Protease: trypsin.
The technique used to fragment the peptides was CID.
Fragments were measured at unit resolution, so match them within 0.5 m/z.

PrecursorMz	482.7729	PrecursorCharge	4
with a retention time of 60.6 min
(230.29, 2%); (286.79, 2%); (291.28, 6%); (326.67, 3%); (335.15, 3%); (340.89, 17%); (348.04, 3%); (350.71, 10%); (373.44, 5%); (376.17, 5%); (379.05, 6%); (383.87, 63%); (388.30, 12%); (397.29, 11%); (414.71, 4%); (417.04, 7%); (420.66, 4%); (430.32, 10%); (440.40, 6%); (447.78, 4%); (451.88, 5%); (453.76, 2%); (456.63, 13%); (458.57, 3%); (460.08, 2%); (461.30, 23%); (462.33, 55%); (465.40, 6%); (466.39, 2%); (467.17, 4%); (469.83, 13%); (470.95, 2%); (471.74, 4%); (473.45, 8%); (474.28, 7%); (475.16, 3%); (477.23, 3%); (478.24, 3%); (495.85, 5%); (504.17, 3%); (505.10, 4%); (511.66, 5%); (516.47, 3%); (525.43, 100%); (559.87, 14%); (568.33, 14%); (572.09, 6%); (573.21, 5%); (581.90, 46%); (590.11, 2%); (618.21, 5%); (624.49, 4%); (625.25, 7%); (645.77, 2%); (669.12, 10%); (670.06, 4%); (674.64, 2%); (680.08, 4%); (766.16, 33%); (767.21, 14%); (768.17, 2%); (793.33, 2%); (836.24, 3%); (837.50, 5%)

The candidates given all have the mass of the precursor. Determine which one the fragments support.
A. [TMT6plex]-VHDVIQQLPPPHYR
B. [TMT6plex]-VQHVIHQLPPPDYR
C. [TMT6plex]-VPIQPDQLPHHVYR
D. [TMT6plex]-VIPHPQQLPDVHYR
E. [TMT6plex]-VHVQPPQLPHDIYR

Choice A, [TMT6plex]-VHDVIQQLPPPHYR.

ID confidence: firm, 99%
Assignments: 525.43 b7(2+), 383.87 y6(2+), 581.90 b8(2+), 766.16 y6, 461.30 b6(2+), 340.89 b4(2+), 767.21 y6 13C, 568.33 y9(2+), 397.29 b5(2+), 669.12 y5, 440.40 y7(2+), 670.06 y5 13C, 793.33 b5